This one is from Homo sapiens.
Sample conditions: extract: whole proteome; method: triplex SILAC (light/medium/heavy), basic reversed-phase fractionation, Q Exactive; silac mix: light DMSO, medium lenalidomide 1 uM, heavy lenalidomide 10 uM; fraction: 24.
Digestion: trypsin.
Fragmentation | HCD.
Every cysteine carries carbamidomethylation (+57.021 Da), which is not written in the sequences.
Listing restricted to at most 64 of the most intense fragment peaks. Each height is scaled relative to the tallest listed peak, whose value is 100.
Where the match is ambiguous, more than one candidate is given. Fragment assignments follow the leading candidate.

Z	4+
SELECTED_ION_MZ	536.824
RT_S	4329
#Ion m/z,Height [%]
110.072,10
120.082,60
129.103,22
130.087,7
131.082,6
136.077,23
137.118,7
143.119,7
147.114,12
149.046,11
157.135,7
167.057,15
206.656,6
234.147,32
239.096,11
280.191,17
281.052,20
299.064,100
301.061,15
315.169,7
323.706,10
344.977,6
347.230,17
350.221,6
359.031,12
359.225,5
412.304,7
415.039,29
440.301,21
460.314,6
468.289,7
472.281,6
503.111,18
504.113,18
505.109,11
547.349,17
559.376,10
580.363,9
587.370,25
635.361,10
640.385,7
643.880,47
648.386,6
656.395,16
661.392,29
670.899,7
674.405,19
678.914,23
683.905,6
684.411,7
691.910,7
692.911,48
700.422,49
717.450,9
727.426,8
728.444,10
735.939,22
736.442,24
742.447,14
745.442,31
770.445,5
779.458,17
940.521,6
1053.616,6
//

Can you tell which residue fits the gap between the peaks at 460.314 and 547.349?
Here the gap is 87.035, a match for serine (S) with its residue mass of 87.032.

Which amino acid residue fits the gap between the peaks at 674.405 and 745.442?
The residue matching the gap of 71.037 is alanine (A), residue mass 71.037.

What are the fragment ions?
ion	m/z
y1 +K	147.114
y2 +S	234.147
y3 +I	347.230
y4 +L	460.314
y5 +S	547.349
y6 +N	661.392
y12²⁺	643.880
y13²⁺ +I	700.422
y14²⁺ +A	735.939
y15²⁺ +S	779.458
b4	440.301
b5 +F	587.370
b6 +S	674.405
b7 +A	745.442
b13²⁺	692.911
b14²⁺ +V	742.447
y1-H2O	129.103
y1-NH3	130.087
y12-NH3²⁺	635.361
y13-NH3²⁺	691.910
y15-H2O²⁺	770.445
b6-H2O	656.395
b7-H2O	727.426
b12-H2O²⁺	648.386
b13-H2O²⁺	683.905
a4	412.304
a5	559.376
a7	717.450
int NSL	315.169
Imm-F	120.082
b13-H2O²⁺ isotope	684.411
y14²⁺ isotope	736.442

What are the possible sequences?
IRGLFSAITRPTAVNSLISK
Reliability: 0.99
Other possibilities: -

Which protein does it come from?
E3 UFM1-protein ligase 1 (UFL1, O94874), residues 190 to 209.

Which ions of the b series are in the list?
b4, b5, b6, b7, b13 and b14.

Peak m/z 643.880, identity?
m/z 643.880 corresponds to y12²⁺, i.e. the last 12 residues (TRPTAVNSLISK), charge 2+.